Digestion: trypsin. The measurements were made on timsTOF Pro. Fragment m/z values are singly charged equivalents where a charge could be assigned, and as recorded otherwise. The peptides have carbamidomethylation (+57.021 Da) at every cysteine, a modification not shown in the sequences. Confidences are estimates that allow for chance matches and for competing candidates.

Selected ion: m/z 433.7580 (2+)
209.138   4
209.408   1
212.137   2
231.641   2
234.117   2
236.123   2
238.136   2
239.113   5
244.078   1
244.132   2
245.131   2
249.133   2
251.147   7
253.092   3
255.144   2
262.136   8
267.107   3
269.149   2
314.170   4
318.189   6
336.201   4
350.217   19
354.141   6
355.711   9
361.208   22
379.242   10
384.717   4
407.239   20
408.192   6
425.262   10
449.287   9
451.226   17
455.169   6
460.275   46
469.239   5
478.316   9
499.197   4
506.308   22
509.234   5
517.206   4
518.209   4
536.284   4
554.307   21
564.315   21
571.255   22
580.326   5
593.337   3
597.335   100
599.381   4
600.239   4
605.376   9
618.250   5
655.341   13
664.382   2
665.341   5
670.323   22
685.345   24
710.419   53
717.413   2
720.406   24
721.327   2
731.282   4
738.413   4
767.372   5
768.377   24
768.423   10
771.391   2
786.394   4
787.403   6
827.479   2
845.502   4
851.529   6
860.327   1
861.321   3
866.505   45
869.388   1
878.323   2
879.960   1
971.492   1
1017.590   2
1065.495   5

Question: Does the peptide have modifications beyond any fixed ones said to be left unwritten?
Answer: No.

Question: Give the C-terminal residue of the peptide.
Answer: Lysine, i.e. K.

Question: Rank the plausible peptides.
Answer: GVIHVVDK 99%

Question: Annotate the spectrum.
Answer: 244.13 y2-H2O | 251.15 IH internal | 262.14 y2 | 314.17 VVD internal | 336.20 HVV internal | 350.22 VIH internal | 355.71 y6++ | 361.21 y3 | 379.24 a4 | 407.24 b4 | 449.29 VIHV internal | 451.23 HVVD internal | 460.28 y4 | 478.32 a5 | 506.31 b5 | 597.34 y5 | 605.38 b6 | 710.42 y6 | 720.41 b7 | 866.51 precursor

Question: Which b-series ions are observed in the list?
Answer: b4, b5, b6 and b7.

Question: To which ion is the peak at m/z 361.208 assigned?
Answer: Peak m/z 361.208 -> y3: the last 3 residues (VDK), charge 1+.

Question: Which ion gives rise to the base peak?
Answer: The ion y5 accounts for m/z 597.335: the last 5 residues (HVVDK), charge 1+.

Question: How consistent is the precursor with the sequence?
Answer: That is an error of -0.8 ppm, since the calculated m/z is 433.7584.